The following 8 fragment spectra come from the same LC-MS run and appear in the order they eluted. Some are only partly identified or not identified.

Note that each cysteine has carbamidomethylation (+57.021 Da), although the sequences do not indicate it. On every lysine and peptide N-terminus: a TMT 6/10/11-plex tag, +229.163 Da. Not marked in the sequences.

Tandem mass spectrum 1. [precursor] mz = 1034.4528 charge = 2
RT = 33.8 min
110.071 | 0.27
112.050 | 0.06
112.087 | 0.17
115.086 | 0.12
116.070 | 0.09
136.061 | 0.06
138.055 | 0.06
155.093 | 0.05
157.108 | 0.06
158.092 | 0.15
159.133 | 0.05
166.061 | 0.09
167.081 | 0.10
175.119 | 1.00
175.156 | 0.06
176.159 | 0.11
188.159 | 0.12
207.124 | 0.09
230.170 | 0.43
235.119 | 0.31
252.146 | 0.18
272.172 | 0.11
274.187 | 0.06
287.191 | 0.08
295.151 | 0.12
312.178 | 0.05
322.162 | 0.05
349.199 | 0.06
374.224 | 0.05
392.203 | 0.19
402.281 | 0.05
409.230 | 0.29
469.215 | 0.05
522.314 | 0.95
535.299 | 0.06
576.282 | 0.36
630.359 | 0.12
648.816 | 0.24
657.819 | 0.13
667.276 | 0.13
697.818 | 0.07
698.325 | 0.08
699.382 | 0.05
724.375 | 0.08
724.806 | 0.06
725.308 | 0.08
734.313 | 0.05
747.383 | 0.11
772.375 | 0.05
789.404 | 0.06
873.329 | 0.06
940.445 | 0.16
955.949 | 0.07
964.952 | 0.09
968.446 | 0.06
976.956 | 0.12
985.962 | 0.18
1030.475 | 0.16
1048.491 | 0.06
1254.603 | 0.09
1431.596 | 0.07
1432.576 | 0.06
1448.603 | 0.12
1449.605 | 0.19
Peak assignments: y1 at 175.119, y2 at 312.178, y3 at 409.230, y4 at 522.314, y6 at 724.375, y8 at 940.445, b1 at 287.191, b2 at 374.224, b4 at 576.282, b6 at 789.404, y1-H2O at 157.108, y1-NH3 at 158.092, y2-NH3 at 295.151, y3-NH3 at 392.203, y13-H3PO4^2 at 697.818, b6-NH3 at 772.375, b9-H3PO4 at 1030.475, b13-H3PO4 at 1448.603, b13-H3PO4^2 at 724.806, internal-PH-CO at 207.124, internal-PH at 235.119, immonium H at 110.071, immonium R-NH3 at 112.087, cleaved tag at 230.170, y13-H3PO4^2 isotope at 698.325, b13-H3PO4^2 isotope at 725.308, b13-H3PO4 isotope at 1449.605
Peptide candidates:
1. GSSDGRGS[+79.9663]DSESDLPHR, probability 95%
2. GSSDGRGSDS[+79.9663]ESDLPHR, probability 5%
The peaks do not settle the modification site.
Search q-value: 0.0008
Protein: LIM and calponin homology domains-containing protein 1 (LIMCH1, Q9UPQ0)
Taxon: Homo sapiens

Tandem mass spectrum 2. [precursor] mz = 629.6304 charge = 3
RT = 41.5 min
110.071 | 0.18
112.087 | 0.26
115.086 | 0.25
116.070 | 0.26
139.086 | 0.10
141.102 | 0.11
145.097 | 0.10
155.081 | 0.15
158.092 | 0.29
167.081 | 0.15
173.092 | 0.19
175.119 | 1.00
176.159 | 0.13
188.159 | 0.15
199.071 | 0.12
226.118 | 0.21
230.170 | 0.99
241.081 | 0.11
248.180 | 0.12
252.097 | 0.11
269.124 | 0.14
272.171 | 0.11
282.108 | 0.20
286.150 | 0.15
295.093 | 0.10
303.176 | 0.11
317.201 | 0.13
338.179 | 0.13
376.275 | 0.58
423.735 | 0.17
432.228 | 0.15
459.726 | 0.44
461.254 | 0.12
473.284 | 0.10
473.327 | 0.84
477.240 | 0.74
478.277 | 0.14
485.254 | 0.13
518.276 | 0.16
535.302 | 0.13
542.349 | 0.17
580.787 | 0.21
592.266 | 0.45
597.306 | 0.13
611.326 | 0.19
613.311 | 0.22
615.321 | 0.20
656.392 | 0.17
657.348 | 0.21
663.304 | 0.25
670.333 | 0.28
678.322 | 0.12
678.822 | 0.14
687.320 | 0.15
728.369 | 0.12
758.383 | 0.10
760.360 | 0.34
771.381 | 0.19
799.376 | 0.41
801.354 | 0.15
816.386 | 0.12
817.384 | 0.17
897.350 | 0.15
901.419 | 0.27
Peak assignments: y1 at 175.119, y2 at 303.176, y4 at 473.284, b1 at 317.201, b3 at 461.254, b4 at 518.276, b7^2 at 459.726, b9^2 at 580.787, y1-NH3 at 158.092, y2-NH3 at 286.150, y7-H3PO4 at 758.383, b5-NH3 at 657.348, b7-NH3 at 901.419, b12-H3PO4^2 at 687.320, immonium R-NH3 at 112.087, cleaved tag at 230.170
Peptide candidates:
1. SSGGREDLESS[+79.9663]GLQR, probability 60%
2. SSGGREDLES[+79.9663]SGLQR, probability 40%
The peaks do not settle the modification site.
Protein: Jupiter microtubule associated homolog 1 (JPT1, Q9UK76)
Taxon: Homo sapiens

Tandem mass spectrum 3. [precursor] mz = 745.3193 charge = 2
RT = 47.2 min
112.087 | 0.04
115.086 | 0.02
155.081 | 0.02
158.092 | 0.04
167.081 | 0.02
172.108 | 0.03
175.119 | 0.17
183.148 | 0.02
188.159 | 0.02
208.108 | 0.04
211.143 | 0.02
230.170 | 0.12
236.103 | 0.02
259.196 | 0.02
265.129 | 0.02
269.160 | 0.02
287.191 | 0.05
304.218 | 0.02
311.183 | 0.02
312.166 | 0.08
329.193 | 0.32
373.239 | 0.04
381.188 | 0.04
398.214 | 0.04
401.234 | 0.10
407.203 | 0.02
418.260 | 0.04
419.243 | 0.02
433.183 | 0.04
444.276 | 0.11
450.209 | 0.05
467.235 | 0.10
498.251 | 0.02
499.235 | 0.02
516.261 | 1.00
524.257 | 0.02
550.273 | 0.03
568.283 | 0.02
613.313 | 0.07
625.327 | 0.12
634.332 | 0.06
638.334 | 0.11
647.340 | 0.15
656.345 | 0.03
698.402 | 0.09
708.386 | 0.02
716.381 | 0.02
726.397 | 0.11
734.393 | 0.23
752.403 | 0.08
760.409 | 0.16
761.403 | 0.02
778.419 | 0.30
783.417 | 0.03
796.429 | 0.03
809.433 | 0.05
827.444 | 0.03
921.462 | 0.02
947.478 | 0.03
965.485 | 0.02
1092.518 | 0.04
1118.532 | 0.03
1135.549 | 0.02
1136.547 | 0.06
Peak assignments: y1 at 175.119, y3 at 329.193, b1 at 287.191, b2 at 401.234, b3 at 516.261, b4 at 613.313, b5 at 726.397, b6 at 827.444, y1-NH3 at 158.092, y3-H2O at 311.183, y3-NH3 at 312.166, y4-H3PO4 at 398.214, b3-H2O at 498.251, b3-NH3 at 499.235, b5-H2O at 708.386, b6-H2O at 809.433, a1 at 259.196, a2 at 373.239, a5 at 698.402, internal-PG at 155.081, internal-PL-CO at 183.148, internal-PL at 211.143, immonium R-NH3 at 112.087, cleaved tag at 230.170
Peptide candidates:
1. GNDPLTS[+79.9663]S[+79.9663]PGR, probability 90%
2. GNDPLT[+79.9663]SS[+79.9663]PGR, probability 10%
The peaks do not settle the modification site.
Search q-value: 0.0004
Protein: DNA replication licensing factor MCM2 (MCM2, P49736)
Taxon: Homo sapiens

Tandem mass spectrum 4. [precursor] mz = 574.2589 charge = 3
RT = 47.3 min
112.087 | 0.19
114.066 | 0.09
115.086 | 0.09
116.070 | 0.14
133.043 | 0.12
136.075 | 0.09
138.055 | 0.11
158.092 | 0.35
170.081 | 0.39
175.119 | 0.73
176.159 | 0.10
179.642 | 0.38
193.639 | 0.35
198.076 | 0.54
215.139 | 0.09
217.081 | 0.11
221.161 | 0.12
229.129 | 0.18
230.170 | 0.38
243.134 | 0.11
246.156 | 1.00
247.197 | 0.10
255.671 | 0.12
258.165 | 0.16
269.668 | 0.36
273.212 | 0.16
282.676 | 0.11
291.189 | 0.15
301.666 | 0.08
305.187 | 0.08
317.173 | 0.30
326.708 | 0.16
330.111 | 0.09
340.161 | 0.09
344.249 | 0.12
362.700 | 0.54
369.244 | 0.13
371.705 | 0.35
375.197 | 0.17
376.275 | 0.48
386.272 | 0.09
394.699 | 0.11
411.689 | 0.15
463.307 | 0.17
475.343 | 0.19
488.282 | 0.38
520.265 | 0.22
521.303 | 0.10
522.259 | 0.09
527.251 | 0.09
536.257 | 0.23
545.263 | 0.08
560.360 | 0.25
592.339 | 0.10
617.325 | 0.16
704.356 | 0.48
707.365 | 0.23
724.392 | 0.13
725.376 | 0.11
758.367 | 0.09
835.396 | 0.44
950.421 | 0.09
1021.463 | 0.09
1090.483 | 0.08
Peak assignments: y1 at 175.119, y2 at 246.156, y3 at 375.197, y4 at 488.282, y5 at 617.325, y6 at 704.356, y7 at 835.396, y8 at 950.421, y9 at 1021.463, b1 at 386.272, b1^2 at 193.639, y1-NH3 at 158.092, y2-NH3 at 229.129, y10-H3PO4 at 1090.483, b3-H3PO4^2 at 301.666, b5-H3PO4^2 at 394.699, immonium R-NH3 at 112.087, cleaved tag at 230.170
Peptide candidates:
1. RM[+15.9949]S[+79.9663]ADMSEIEAR, probability 99%
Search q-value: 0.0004
Protein: Mitogen-activated protein kinase kinase kinase 7 (MAP3K7, O43318)
Taxon: Homo sapiens

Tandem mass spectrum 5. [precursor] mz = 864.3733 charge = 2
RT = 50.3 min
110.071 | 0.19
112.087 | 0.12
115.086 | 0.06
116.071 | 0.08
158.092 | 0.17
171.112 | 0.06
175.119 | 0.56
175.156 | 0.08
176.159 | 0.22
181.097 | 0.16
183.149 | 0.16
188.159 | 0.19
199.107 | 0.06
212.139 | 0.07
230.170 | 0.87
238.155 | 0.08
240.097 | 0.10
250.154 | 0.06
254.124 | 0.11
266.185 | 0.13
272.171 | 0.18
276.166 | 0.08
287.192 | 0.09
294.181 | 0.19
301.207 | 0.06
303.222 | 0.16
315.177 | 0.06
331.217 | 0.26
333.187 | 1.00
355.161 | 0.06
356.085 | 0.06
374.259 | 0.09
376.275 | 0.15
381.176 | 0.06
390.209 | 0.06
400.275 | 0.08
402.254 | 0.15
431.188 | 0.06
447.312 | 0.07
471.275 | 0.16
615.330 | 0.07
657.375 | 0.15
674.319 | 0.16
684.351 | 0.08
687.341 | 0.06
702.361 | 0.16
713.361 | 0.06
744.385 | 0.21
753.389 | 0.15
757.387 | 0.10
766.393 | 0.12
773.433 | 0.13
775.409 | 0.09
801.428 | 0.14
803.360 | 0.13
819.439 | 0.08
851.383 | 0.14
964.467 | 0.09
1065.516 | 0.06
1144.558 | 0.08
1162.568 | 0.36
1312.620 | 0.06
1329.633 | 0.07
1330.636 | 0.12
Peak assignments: y1 at 175.119, y2 at 276.166, y3 at 333.187, b1 at 331.217, b2 at 402.254, y1-NH3 at 158.092, y3-H2O at 315.177, y4-NH3 at 431.188, b3-H3PO4 at 471.275, b5-H3PO4 at 615.330, b6-H3PO4 at 702.361, b7-H3PO4 at 801.428, a1 at 303.222, a2 at 374.259, immonium R-NH3 at 112.087, cleaved tag at 230.170
Peptide candidates:
1. TAS[+79.9663]GSSVTS[+79.9663]LDGTR, probability 35%
2. TAS[+79.9663]GSSVT[+79.9663]SLDGTR, probability 30%
3. TASGSSVT[+79.9663]S[+79.9663]LDGTR, probability 10%
4. TASGSS[+79.9663]VTS[+79.9663]LDGTR, probability 5%
The peaks do not settle the modification site.

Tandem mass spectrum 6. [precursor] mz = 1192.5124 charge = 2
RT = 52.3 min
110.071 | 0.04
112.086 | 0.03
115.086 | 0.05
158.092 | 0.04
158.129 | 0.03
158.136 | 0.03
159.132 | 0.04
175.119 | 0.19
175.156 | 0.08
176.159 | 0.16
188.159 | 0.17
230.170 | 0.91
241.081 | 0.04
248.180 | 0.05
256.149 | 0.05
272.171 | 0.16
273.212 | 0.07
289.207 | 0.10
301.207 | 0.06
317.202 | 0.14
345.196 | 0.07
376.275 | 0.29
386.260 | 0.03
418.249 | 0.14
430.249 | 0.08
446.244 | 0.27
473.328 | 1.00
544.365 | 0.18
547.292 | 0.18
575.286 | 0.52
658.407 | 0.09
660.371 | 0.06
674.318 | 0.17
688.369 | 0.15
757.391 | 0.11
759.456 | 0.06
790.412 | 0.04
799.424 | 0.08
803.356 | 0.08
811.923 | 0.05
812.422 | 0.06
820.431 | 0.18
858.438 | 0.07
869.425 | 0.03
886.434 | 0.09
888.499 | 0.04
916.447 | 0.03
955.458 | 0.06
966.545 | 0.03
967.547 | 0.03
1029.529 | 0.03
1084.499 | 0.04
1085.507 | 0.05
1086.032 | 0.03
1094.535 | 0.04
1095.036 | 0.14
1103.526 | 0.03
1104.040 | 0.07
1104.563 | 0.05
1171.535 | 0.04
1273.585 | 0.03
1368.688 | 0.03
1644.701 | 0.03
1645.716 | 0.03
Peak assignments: y1 at 376.275, y2 at 473.328, y3 at 544.365, y4 at 658.407, y5 at 759.456, y6 at 888.499, y8 at 1104.563, b1 at 317.202, b2 at 446.244, b3 at 575.286, b4 at 688.369, b5-H3PO4 at 757.391, b6-H3PO4 at 886.434, a1 at 289.207, a2 at 418.249, a3 at 547.292, a4 at 660.371, cleaved tag at 230.170
Peptide candidates:
1. SEEIS[+79.9663]ES[+79.9663]ESEETNAPK, probability 90%
2. SEEIS[+79.9663]ESES[+79.9663]EETNAPK, probability 5%
The peaks do not settle the modification site.
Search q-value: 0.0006
Protein: Atrophin-1 (ATN1, P54259)
Taxon: Homo sapiens

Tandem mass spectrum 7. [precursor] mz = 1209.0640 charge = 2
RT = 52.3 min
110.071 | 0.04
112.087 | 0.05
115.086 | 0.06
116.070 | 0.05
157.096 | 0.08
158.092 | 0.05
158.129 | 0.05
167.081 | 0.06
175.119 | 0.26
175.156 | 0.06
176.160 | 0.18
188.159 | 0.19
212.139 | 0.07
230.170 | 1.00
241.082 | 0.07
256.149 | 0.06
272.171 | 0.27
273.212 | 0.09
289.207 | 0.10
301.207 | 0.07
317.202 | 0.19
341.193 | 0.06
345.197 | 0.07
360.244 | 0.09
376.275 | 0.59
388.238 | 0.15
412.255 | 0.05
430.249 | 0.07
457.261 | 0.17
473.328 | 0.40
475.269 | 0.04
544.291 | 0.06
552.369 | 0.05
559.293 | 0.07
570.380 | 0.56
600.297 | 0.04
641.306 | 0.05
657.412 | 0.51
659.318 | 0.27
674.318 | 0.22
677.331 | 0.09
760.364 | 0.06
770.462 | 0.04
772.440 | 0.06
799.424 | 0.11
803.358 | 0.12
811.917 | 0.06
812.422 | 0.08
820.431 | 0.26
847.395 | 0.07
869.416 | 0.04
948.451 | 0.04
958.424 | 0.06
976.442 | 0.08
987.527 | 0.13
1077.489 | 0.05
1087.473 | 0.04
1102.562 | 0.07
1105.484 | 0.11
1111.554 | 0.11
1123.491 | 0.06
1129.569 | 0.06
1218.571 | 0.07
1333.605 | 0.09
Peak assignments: y1 at 376.275, y2 at 473.328, y3 at 570.380, y4 at 657.412, y5 at 772.440, y7 at 987.527, b1 at 317.202, b2 at 388.238, b3 at 475.269, b5 at 677.331, y3-H2O at 552.369, b3-H2O at 457.261, b4-H2O at 544.291, b5-H2O at 659.318, b6-H3PO4 at 760.364, b7-H3PO4 at 847.395, b8-H3PO4 at 976.442, b9-H3PO4 at 1105.484, b10-H3PO4 at 1218.571, a1 at 289.207, a2 at 360.244, cleaved tag at 230.170
Peptide candidates:
1. SASSDT[+79.9663]SEELNSQDSPPK, probability 55%
2. SASSDTS[+79.9663]EELNSQDSPPK, probability 25%
3. SASS[+79.9663]DTSEELNSQDSPPK, probability 15%
The peaks do not settle the modification site.
Protein: Na(+)/H(+) exchange regulatory cofactor NHE-RF1 (NHERF1, O14745)
Taxon: Homo sapiens

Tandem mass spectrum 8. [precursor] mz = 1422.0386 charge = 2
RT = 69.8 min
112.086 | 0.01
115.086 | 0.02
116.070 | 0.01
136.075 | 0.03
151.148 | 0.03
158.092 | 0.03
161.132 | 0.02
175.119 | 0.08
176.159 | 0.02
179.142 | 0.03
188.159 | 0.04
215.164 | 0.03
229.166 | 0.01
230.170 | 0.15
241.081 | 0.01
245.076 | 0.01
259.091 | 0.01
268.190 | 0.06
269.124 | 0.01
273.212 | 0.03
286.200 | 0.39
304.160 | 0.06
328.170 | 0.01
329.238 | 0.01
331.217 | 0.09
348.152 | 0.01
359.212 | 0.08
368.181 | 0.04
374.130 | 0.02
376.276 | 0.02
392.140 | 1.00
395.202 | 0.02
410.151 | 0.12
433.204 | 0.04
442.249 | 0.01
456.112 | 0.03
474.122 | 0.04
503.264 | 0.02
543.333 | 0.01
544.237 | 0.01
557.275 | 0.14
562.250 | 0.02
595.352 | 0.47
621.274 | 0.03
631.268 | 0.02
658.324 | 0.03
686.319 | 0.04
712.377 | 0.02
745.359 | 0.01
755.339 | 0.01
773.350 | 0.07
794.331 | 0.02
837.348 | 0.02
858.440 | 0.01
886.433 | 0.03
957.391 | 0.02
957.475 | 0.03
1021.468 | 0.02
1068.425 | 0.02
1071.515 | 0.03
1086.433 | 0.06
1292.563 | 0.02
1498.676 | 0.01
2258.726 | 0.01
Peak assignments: y1 at 175.119, y2 at 304.160, y3 at 433.204, y4 at 562.250, b1 at 359.212, b3 at 621.274, b5 at 837.348, b7 at 1021.468, y1-NH3 at 158.092, y4-H2O at 544.237, y5-H3PO4 at 631.268, y6-H3PO4 at 794.331, y7-H3PO4 at 957.391, y8-H3PO4 at 1086.433, b2-CH4SO at 442.249, b3-CH4SO at 557.275, b4-CH4SO at 686.319, b5-CH4SO at 773.350, b6-CH4SO at 886.433, b7-CH4SO at 957.475, b8-CH4SO at 1071.515, a1 at 331.217, immonium R-NH3 at 112.086, immonium Y at 136.075, cleaved tag at 230.170
Peptide candidates:
1. EM[+15.9949]DESLANLS[+79.9663]EDEYYS[+79.9663]EEER, probability 99%
Protein: Lysine-specific histone demethylase 1A (KDM1A, O60341)
Taxon: Homo sapiens

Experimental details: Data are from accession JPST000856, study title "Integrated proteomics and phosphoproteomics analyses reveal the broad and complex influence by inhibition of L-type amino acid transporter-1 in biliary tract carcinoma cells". The specimen is from Homo sapiens. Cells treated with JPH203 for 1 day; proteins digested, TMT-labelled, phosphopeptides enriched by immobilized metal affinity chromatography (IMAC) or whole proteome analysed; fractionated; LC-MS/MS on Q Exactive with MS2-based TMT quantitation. Experimental condition: strain: KKU-100; material: biliary tract cancer cells; extract: IMAC phosphopeptide enrichment. Digest: trypsin. The instrument was Q Exactive.